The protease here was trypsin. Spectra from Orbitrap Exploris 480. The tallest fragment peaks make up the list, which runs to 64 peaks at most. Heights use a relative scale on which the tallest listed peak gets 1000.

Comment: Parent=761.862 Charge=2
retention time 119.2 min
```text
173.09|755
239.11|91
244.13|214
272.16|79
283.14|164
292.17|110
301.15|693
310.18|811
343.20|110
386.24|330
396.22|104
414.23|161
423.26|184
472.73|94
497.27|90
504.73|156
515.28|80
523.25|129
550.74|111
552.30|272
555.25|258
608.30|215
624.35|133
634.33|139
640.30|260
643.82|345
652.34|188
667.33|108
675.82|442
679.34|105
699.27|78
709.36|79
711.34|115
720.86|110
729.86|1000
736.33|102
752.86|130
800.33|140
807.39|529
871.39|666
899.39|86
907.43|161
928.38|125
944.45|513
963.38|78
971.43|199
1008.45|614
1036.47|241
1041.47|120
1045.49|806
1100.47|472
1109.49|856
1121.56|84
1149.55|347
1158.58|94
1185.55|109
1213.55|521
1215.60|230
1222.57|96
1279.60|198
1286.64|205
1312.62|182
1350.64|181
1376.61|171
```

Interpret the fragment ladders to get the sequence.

The precursor at m/z 761.862 with charge 2+ has a neutral mass of 1521.709 Da.

Reading the y ions from the C-terminus, with water plus a proton (19.018) as the start:
y2 310.18: +291.16 = possibly K + Y
y3 423.26: +113.08 = L/I
y4 552.30: +129.04 = E
y5 667.33: +115.03 = D
y7 871.39: +204.06 = possibly C + T, or G + M(+15.99)
y8 1008.45: +137.06 = H
y9 1109.49: +101.04 = T
y10 1222.57: +113.08 = L/I
y11 1279.60: +57.03 = G
y12 1350.64: +71.04 = A
Final y -> MH+: 172.08 = possibly A + T

b series (read from the N-terminus; start 1.007, a proton):
b2 173.09: +172.08 = possibly A + T
b3 244.13: +71.04 = A
b4 301.15: +57.02 = G
b5 414.23: +113.08 = L/I
b6 515.28: +101.05 = T
b7 652.34: +137.06 = H
b8 709.36: +57.02 = G
b10 971.43: +262.07 = possibly D + M(+15.99), or M + M
b11 1100.47: +129.04 = E
b12 1213.55: +113.08 = L/I
b13 1376.61: +163.06 = Y
Mass difference, last b ion to MH+ minus H2O: 128.10 = K

Across the two ladders, b 709.36 to the complement of y 667.33: 147.03 = M(+15.99)

These steps get as far as (172.08 Da)AGLTHGM(ox)DELYK, leaving the gaps open. I and L are not distinguished.

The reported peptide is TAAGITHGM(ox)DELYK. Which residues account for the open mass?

172.08 Da is TA, whose residues add up to 172.085.
Whole peptide: calculated 1521.713 Da, measured 1521.709.

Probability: 99%
Marked peaks: 173.09 is b2+, 239.11 is int TH, 244.13 is b3+, 272.16 is int GIT, 283.14 is b4-H2O+, 292.17 is y2-H2O+, 301.15 is b4+, 310.18 is y2+, 343.20 is int AGIT, 386.24 is a5+, 396.22 is b5-H2O+, 414.23 is b5+, 423.26 is y3+, 472.73 is y8-CH4SO++, 497.27 is b6-H2O+, 504.73 is y8++, 515.28 is b6+, 523.25 is y9-CH4SO++, 550.74 is b11++, 552.30 is y4+, 555.25 is y9++, 608.30 is y11-CH4SO++, 624.35 is a7+, 634.33 is b7-H2O+, 640.30 is y11++, 643.82 is y12-CH4SO++, 652.34 is b7+, 667.33 is y5+, 675.82 is y12++, 679.34 is y13-CH4SO++, 709.36 is b8+, 711.34 is y13++, 729.86 is parent-CH4SO++, 752.86 is parent-H2O++, 807.39 is y7-CH4SO+, 871.39 is y7+, 907.43 is b10-CH4SO+, 944.45 is y8-CH4SO+, 971.43 is b10+, 1008.45 is y8+, 1036.47 is b11-CH4SO+, 1045.49 is y9-CH4SO+, 1100.47 is b11+, 1109.49 is y9+, 1149.55 is b12-CH4SO+, 1158.58 is y10-CH4SO+, 1185.55 is a12+, 1213.55 is b12+, 1215.60 is y11-CH4SO+, 1222.57 is y10+, 1279.60 is y11+, 1286.64 is y12-CH4SO+, 1312.62 is b13-CH4SO+, 1350.64 is y12+, 1376.61 is b13+